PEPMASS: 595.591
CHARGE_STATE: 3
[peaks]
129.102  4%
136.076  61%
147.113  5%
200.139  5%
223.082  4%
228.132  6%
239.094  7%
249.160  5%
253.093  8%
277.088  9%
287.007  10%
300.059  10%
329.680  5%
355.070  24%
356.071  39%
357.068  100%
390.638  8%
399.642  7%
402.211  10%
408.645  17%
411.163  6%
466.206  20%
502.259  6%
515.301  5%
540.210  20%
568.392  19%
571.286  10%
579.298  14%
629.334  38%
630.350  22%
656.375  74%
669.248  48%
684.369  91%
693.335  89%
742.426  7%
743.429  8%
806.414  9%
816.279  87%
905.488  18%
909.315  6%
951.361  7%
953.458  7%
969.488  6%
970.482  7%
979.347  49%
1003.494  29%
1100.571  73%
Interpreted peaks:
m/z 693.335: y6
m/z 816.279: b7
m/z 136.076: Y immonium
m/z 979.347: b8
m/z 669.248: b6
m/z 629.334: y6-CH4SO
m/z 540.210: b5
m/z 466.206: y4
m/z 905.488: y8-CH4SO
m/z 408.645: b7 2+
m/z 579.298: y5
m/z 402.211: y4-CH4SO
m/z 806.414: y7
m/z 253.093: b2
m/z 742.426: y7-CH4SO
m/z 399.642: b7-H2O 2+
m/z 411.163: b4
m/z 969.488: y8
Top candidate: HDASEEM[Oxidation]YLNIM[Oxidation]SGR
Assignment confidence: confident
Runners-up: none
Modifications: oxidation on M7 and oxidation on M12 | Intensity explained: 46% | Backbone bonds with an ion: 9 of 14 | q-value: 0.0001 | Measured neutral mass: 1783.751 Da

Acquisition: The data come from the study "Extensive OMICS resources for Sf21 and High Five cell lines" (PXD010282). The study's record names Spodoptera frugiperda and Trichoplusia ni. Sample details: strain: High Five; material: cells; extract: tryptic peptides, high pH reversed-phase prefractionated; method: MaxQuant Andromeda peak list, HCD FTMS. Digestion protease: trypsin. Peaks come from MaxQuant's processed lists, in which most multiply charged fragments are given as 1+.